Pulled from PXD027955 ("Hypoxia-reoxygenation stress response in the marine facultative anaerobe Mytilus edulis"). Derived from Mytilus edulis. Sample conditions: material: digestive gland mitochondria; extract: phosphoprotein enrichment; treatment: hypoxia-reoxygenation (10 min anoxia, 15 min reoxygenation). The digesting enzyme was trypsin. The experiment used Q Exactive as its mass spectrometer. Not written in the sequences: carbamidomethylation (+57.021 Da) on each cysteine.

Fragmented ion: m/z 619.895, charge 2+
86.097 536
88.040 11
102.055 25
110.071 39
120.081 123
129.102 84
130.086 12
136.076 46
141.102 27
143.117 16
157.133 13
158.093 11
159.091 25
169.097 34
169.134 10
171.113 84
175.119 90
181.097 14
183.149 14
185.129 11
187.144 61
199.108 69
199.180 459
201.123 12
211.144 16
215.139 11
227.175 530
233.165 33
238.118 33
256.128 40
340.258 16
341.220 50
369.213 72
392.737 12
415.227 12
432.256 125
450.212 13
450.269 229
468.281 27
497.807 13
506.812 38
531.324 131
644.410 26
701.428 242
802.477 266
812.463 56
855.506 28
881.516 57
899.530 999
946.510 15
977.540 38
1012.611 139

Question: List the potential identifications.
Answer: LLLPTGLVGLSR - confident, 99%

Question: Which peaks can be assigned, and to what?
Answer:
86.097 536 immonium L/I
88.040 11 ?
102.055 25 ?
110.071 39 ?
120.081 123 ?
129.102 84 ?
130.086 12 ?
136.076 46 ?
141.102 27 ?
143.117 16 int GL-CO
157.133 13 ?
158.093 11 y1-NH3
159.091 25 ?
169.097 34 ?
169.134 10 ?
171.113 84 int GL
175.119 90 y1
181.097 14 int PT-H2O
183.149 14 int LP-CO
185.129 11 ?
187.144 61 ?
199.108 69 int PT
199.180 459 a2
201.123 12 int LS
211.144 16 int LP
215.139 11 ?
227.175 530 b2
233.165 33 ?
238.118 33 int PTG-H2O
256.128 40 int PTG
340.258 16 b3
341.220 50 ?
369.213 72 int LPTG
392.737 12 y8-H2O++
415.227 12 y4-NH3
432.256 125 y4
450.212 13 ?
450.269 229 y9++
468.281 27 int PTGLV
497.807 13 y10-H2O++
506.812 38 y10++
531.324 131 y5
644.410 26 y6
701.428 242 y7
802.477 266 y8
812.463 56 ?
855.506 28 ?
881.516 57 y9-H2O
899.530 999 y9
946.510 15 ?
977.540 38 ?
1012.611 139 y10

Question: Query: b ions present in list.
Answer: b2 and b3.

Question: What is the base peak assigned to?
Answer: The ion y9 gives the peak at m/z 899.530; it corresponds to the last 9 residues (PTGLVGLSR), charge 1+.